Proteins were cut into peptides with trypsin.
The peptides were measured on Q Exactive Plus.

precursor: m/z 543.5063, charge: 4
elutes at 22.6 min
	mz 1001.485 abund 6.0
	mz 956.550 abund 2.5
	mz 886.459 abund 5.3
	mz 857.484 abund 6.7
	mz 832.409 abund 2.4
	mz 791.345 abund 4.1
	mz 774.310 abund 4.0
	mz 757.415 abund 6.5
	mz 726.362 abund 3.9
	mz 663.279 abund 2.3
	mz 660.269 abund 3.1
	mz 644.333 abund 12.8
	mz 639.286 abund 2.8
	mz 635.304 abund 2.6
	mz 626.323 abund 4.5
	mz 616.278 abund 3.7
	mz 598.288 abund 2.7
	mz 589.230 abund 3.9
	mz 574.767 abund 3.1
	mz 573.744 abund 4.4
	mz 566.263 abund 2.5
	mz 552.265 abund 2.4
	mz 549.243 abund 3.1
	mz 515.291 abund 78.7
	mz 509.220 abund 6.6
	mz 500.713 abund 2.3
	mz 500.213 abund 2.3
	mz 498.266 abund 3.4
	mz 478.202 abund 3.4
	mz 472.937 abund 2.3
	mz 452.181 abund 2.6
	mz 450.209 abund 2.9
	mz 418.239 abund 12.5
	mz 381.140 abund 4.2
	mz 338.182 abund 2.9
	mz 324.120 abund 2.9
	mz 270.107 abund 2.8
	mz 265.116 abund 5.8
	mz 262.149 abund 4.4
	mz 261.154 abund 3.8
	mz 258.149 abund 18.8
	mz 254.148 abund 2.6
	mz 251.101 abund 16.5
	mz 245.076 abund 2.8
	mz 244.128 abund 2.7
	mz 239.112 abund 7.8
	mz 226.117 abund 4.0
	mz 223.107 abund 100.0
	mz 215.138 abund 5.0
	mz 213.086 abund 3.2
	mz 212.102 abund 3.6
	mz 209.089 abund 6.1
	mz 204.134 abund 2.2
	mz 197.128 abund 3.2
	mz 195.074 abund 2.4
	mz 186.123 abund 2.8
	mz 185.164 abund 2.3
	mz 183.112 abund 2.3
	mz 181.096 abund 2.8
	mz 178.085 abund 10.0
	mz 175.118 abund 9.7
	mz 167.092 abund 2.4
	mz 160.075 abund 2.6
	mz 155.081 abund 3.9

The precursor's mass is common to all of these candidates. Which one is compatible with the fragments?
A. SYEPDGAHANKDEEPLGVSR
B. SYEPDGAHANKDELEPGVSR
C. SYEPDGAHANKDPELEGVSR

Option B, SYEPDGAHANKDELEPGVSR. The number of matched b and y ions is 8 for A, 11 for B and 7 for C.

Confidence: 99%
Labelled peaks: 155.081 is int. PG | 175.118 is y1 | 213.086 is int. PD | 223.107 is a2 | 244.128 is int. KD | 245.076 is int. DE | 251.101 is b2 | 254.148 is int. PGV | 258.149 is y5^2 | 262.149 is y2 | 270.107 is int. PDG | 418.239 is y4 | 478.202 is int. PDGAH | 498.266 is y5-NH3 | 515.291 is y5 | 549.243 is int. PDGAHA | 626.323 is y6-H2O | 644.333 is y6 | 726.362 is y13^2 | 757.415 is y7 | 886.459 is y8 | 1001.485 is y9